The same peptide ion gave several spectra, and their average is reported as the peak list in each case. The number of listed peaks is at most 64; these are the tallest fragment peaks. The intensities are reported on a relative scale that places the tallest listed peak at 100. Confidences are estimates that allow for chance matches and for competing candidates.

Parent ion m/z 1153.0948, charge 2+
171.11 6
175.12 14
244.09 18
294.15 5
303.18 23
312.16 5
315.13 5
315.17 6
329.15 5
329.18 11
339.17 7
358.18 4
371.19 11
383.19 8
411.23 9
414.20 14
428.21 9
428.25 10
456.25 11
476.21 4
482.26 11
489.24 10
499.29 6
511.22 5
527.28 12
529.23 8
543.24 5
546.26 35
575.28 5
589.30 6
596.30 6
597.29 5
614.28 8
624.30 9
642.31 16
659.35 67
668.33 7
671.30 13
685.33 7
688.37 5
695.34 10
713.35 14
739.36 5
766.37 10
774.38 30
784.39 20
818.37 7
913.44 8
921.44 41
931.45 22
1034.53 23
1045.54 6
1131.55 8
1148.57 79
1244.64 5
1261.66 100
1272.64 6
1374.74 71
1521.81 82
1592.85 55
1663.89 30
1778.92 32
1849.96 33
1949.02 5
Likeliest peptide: LGGEVADAAFIINLFDLGGEQR
Certainty: very high
PTMs: none | Intensity explained: 82% | Cleavages seen: 18 of 21 | Stretches of unproven order: L1-G2, G3-E4, G19-E20
Annotation: 1261.66 = y11, 1521.81 = y13, 1148.57 = y10, 1374.74 = y12, 659.35 = y6, 1592.85 = y14, 921.44 = y8, 546.26 = y5, 1849.96 = y17, 1778.92 = y16, 1663.89 = y15, 774.38 = y7, 1034.53 = y9, 303.18 = y2, 931.45 = b10, 784.39 = b9, 244.09 = internal-GGE, 642.31 = b7, 713.35 = b8, 175.12 = y1, 527.28 = b6, 456.25 = b5, 695.34 = b8-H2O, 766.37 = b9-H2O, 428.25 = a5, 489.24 = y4, 624.30 = b7-H2O, 913.44 = b10-H2O, 1131.55 = y10-NH3, 339.17 = b4-H2O, 499.29 = a6, 171.11 = b2, 1949.02 = y18, 1244.64 = y11-NH3, 315.13 = internal-GEQ, 329.15 = internal-ADAA

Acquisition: The analysed material came from Escherichia coli. Peptide fragmentation: HCD.